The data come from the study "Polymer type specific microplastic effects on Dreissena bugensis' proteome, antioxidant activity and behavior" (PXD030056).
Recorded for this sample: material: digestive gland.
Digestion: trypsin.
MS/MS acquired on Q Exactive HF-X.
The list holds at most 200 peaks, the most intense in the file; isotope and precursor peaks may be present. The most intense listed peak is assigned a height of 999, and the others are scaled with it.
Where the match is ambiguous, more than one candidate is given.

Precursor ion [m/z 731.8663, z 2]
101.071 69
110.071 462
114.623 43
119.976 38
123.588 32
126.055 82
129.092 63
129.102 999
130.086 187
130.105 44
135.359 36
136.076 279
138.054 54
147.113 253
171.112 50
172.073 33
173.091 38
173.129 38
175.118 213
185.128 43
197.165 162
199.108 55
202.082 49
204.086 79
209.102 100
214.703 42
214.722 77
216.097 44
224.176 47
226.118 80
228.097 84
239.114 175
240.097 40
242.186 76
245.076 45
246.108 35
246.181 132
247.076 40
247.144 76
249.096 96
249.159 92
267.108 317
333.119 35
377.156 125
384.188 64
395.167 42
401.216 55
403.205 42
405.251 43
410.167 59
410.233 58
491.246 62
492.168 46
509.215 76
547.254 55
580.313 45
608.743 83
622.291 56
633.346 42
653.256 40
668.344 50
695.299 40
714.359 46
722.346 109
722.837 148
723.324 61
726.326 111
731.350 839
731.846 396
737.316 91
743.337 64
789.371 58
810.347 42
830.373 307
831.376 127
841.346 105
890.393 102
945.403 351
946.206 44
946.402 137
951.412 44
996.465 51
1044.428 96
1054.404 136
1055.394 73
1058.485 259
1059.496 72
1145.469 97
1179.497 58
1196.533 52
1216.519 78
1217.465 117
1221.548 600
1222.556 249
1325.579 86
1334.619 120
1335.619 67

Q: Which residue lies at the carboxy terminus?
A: Arginine [R].

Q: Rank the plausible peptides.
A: KIYIDSNNNPER
ID confidence: confident

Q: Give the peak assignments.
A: {"175.118": "y1", "401.216": "y3", "743.337": "y6", "830.373": "y7", "945.403": "y8", "1058.485": "y9", "1221.548": "y10", "1334.619": "y11", "242.186": "b2", "405.251": "b3", "384.188": "y3-NH3", "726.326": "y6-NH3", "224.176": "b2-H2O", "136.076": "imm. Y", "831.376": "y7 13C", "946.402": "y8 13C", "1059.496": "y9 13C", "1222.556": "y10 13C", "1335.619": "y11 13C"}

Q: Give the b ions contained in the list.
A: b2 and b3.

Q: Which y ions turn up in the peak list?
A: y1, y3, y6, y7, y8, y9, y10 and y11.

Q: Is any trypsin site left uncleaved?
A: 1: after K1.